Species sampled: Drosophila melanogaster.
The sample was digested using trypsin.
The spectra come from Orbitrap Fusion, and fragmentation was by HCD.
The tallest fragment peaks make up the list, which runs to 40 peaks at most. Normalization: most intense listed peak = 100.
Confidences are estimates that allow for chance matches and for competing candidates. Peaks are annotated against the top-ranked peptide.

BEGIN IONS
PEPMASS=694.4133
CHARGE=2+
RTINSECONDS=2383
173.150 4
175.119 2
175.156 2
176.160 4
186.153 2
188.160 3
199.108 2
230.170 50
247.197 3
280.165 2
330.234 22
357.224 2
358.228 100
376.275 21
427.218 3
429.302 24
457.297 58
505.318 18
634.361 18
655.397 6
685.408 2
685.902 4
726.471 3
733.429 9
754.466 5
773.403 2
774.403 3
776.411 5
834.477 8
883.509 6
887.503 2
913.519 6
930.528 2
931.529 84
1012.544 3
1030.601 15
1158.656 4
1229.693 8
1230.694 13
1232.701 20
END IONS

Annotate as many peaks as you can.
y1 +K(+229.16) (376.275) | y2 +E (505.318) | y3 +E (634.361) | y4 +V (733.429) | y5 +T (834.477) | y6 +P (931.529) | y7 +V (1030.601) | b1 +(+229.16)-Q (358.228) | b2 +V (457.297) | b4 +PT (655.397) | b5 +V (754.466) | b6 +E (883.509) | b7 +E (1012.544) | y6-H2O (913.519) | a1 (330.234) | a2 (429.302) | a5 (726.471) | precursor-H2O^2 (685.408) | precursor-NH3^2 (685.902) | PT internal (199.108) | PTVE internal (427.218) | intact tag (230.170)

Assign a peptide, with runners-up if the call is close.
(+229.16)-QVPTVEEK(+229.16) (0.99)

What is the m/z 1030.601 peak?
The signal at m/z 1030.601 is annotated y7: the last 7 residues (VPTVEEK), charge 1+.